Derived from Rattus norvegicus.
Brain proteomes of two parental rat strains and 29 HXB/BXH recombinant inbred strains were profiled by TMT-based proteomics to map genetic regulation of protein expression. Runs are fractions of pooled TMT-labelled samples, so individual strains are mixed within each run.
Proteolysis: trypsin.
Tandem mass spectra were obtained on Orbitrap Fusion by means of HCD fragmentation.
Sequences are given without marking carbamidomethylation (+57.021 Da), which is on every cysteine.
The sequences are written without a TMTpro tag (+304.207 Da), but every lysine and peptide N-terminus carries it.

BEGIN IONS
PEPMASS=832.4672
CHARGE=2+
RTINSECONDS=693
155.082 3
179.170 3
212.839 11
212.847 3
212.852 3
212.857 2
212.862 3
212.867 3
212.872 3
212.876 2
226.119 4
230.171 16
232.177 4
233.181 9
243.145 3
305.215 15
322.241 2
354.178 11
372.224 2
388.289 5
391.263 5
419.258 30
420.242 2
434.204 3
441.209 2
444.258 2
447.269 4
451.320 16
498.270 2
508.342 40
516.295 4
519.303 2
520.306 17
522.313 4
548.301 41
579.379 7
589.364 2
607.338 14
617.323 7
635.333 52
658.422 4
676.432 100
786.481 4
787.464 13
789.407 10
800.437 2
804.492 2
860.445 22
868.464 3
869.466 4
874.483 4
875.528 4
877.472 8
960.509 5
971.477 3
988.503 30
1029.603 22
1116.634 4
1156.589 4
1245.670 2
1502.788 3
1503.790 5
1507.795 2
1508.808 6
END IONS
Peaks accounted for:
155.082,internal PG
226.119,internal QP
305.215,whole tag
354.178,internal PGAQ
391.263,a1
419.258,b1
451.320,y1
508.342,y2
520.306,a2
548.301,b2
579.379,y3
607.338,a3
617.323,b3-H2O
635.333,b3
658.422,y4-H2O
676.432,y4
787.464,y5-NH3
789.407,b5
804.492,y5
860.445,b6
875.528,y6
960.509,a7
971.477,b7-NH3
988.503,b7
1029.603,y8
1116.634,y9
1156.589,b9
1245.670,y10
Interpretation: NESPGAQPAGK (99%)
Mods: only the fixed ones
Precursor error: +0.7 ppm
Backbone bonds with an ion: 9 of 10
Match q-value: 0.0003
Species: Rattus norvegicus